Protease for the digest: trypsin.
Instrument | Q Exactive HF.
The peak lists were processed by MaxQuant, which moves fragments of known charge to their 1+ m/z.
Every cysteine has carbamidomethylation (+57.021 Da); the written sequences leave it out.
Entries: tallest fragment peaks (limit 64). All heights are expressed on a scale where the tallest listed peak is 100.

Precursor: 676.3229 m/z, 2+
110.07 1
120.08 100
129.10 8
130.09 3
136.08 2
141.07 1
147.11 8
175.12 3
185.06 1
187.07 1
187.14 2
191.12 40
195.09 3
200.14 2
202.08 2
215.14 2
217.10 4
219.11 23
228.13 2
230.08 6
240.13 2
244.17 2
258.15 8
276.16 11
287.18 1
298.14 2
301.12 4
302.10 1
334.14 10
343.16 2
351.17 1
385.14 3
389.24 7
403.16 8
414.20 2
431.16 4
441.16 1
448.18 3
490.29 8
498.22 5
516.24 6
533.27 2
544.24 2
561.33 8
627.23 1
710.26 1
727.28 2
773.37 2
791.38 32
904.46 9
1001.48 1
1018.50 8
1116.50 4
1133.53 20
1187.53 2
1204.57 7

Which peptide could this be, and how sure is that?
FADNLDDATIEK 0.99

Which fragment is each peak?
120.08,immonium F
129.10,y1-H2O
130.09,y1-NH3
147.11,y1
187.07,internal-AD
187.14,internal-TI-CO
191.12,a2
200.14,internal-NL-CO
202.08,internal-DN-CO
215.14,internal-TI
219.11,b2
228.13,internal-NL
230.08,internal-DN
258.15,y2-H2O
276.16,y2
301.12,internal-ADN
302.10,internal-DDA
334.14,b3
343.16,internal-DNL
389.24,y3
414.20,internal-ADNL
431.16,b4-NH3
448.18,b4
490.29,y4
544.24,b5-NH3
773.37,y7-H2O
791.38,y7
904.46,y8
1001.48,y9-NH3
1018.50,y9
1116.50,y10-NH3
1133.53,y10
1187.53,b11-H2O
1204.57,y11

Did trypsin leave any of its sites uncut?
No.

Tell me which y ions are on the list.
y1, y2, y3, y4, y7, y8, y9, y10 and y11.